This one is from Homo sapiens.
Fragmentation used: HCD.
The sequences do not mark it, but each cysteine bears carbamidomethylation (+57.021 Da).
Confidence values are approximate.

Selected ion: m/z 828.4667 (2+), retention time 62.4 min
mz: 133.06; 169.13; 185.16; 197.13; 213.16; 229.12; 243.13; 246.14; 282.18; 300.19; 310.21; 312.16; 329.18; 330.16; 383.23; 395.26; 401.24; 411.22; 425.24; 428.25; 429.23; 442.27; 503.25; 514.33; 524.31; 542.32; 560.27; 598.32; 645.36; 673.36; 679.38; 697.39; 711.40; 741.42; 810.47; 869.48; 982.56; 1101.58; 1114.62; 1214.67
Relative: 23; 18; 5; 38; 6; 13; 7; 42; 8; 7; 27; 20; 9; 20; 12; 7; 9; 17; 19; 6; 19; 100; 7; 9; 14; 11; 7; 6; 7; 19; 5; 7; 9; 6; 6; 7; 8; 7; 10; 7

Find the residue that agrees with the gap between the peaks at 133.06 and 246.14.
The two peaks differ by 113.08; this matches leucine or isoleucine (L/I), residue mass 113.08.

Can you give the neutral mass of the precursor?
Computed: 1654.919 Da. Method: (m/z − 1.00728) × 2.

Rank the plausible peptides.
1) ESLVLPIYEGIPVLN 99%

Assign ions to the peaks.
133.06 y1; 246.14 y2; 442.27 y4; 741.42 y7; 1114.62 y10; 330.16 b3; 429.23 b4; 542.32 b5; 1101.58 b10; 1214.67 b11; 229.12 y2-NH3; 425.24 y4-NH3; 312.16 b3-H2O; 411.22 b4-H2O; 524.31 b5-H2O; 401.24 a4; 514.33 a5; 169.13 internal PV-CO; 185.16 internal LV-CO; 197.13 internal PV; 213.16 internal LV; 282.18 internal SLV-H2O; 300.19 internal SLV; 310.21 internal VLP; 503.25 internal PIYE; 560.27 internal PIYEG; 673.36 internal PIYEGI

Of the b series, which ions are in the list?
b3, b4, b5, b10 and b11.

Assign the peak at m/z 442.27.
At m/z 442.27: y4, corresponding to the last 4 residues (PVLN), charge 1+.

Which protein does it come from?
Actin-related protein 10 (ACTR10, Q9NZ32), residues 145 to 159.